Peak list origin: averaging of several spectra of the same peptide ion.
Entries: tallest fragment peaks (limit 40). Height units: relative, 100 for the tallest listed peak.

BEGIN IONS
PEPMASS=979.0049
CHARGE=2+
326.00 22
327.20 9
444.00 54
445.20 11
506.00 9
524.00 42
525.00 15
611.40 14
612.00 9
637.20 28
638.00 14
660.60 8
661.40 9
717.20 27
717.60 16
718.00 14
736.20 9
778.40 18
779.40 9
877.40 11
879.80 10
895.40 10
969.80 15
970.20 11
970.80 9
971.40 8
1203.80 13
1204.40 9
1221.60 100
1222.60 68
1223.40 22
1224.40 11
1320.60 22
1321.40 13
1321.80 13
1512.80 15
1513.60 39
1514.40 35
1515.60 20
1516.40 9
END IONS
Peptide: Q(-17.03)SPIDIVPTQAQHDPSLK
Estimated probability: 90%
Mods: cyclisation to pyroglutamate on Q1; Formula: C86H137N23O29; Calculated mass: 1955.9953 Da; Explained intensity: 67%; Taxon: Danio rerio; Residues whose order the peaks leave open: Q1-S2, P3-D5, P8-Q10, A11-D14, P15-K18
Explained peaks: 444.00 is y4, 506.00 is b5-H2O, 524.00 is b5, 525.00 is b5 iso1, 611.40 is y11^2, 637.20 is b6, 660.60 is y12^2, 717.20 is y13^2, 736.20 is b7, 877.40 is y8-H2O, 879.80 is y16^2, 895.40 is y8, 969.80 is precursor-H2O^2, 1204.40 is y11-NH3, 1221.60 is y11, 1222.60 is y11 iso1, 1320.60 is y12, 1321.40 is y12 iso1, 1513.60 is b14, 1514.40 is b14 iso1

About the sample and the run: The sample under study is from Danio rerio. Fragmentation mode: CID. Expect fragment mass errors of up to 0.5 m/z.